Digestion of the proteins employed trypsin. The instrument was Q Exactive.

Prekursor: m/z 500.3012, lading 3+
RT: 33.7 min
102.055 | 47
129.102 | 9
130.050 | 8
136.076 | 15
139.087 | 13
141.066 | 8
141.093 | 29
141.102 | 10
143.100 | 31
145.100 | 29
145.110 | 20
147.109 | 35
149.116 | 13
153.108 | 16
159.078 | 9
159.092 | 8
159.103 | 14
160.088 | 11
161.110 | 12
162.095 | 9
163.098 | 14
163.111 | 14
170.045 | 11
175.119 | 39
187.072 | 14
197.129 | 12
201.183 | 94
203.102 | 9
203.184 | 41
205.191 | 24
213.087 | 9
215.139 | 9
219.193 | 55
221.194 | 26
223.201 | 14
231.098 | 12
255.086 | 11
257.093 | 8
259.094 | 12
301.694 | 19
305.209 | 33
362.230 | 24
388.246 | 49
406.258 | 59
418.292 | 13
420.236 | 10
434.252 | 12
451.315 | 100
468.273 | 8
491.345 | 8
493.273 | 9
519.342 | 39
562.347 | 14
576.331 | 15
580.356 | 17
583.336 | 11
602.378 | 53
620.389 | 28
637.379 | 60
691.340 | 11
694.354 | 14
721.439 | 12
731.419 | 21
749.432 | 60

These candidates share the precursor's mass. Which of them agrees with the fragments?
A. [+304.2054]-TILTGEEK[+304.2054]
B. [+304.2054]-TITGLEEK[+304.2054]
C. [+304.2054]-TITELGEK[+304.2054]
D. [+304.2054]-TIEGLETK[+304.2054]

Option C: [+304.2054]-TITELGEK[+304.2054].

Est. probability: 99%
Peak assignments:
102.06: immonium E
305.21: whole tag
406.26: b1
451.32: y1
491.35: a2
519.34: b2
562.35: y2-H2O
580.36: y2
602.38: b3-H2O
620.39: b3
637.38: y3
721.44: a4
731.42: b4-H2O
749.43: b4